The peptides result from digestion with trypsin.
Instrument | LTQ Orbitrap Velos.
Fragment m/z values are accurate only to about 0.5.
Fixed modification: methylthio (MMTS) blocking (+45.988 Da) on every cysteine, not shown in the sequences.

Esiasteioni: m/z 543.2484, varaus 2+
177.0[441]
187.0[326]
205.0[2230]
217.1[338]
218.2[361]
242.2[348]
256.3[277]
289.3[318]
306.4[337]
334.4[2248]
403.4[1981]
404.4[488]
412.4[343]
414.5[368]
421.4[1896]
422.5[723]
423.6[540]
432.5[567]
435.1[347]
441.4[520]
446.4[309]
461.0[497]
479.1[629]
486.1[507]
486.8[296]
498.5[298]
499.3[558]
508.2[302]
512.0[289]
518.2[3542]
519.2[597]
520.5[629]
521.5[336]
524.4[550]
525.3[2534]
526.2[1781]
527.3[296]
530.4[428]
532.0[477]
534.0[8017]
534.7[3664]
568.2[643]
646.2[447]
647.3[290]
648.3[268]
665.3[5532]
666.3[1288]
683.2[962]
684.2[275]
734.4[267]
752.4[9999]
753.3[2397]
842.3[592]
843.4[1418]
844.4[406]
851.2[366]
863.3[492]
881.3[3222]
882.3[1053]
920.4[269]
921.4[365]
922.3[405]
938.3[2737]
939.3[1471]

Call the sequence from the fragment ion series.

Taking the precursor at m/z 543.2484 with its charge of 2+, we get a neutral mass of 1084.482 Da.

Here is the y series, read from the C-terminus and starting from water plus a proton (19.018):
y2 218.2: +199.2 = a mass that would fit A + K/Q
y? 518.2: +300.0 = a mass that would fit H + Y, or N + W
y? 665.3: +147.1 = F
y? 752.4: +87.1 = S
y? 881.3: +128.9 = E
y? 938.3: +57.0 = G
MH+ - last y ion: 147.2 = F

Reading the b ions from the N-terminus, with a proton (1.007) as the start:
b2 205.0: +204.0 = a mass that would fit F + G, or G + M(+15.99)
b? 568.2: +363.2 = a gap that this step does not resolve
b? 683.2: +115.0 = D

Across the two ladders, b 683.2 to the complement of y 218.2: 185.1 = a mass that would fit A + N, or G + K/Q

Partial sequence: FGESFD[185.1][199.2].

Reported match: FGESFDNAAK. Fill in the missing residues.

185.1: NA, 185.080 by calculation
199.2: AK, 199.132 by calculation
Total: 1084.483 Da calculated, 1084.482 Da from the precursor.

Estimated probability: 99%
Ion assignments: y2 (218.2); y5 (518.2); y6 (665.3); y7 (752.4); y8 (881.3); y9 (938.3); b2 (205.0); b5 (568.2); b6 (683.2); y8-H2O (863.3); y9-H2O (920.4); b2-H2O (187.0); b8-NH3 (851.2); b9-NH3 (922.3); a2 (177.0); p-H2O++ (534.0); y5 M+1 (519.2); y6 M+1 (666.3); b6 M+1 (684.2); y7 M+1 (753.3); y8 M+1 (882.3)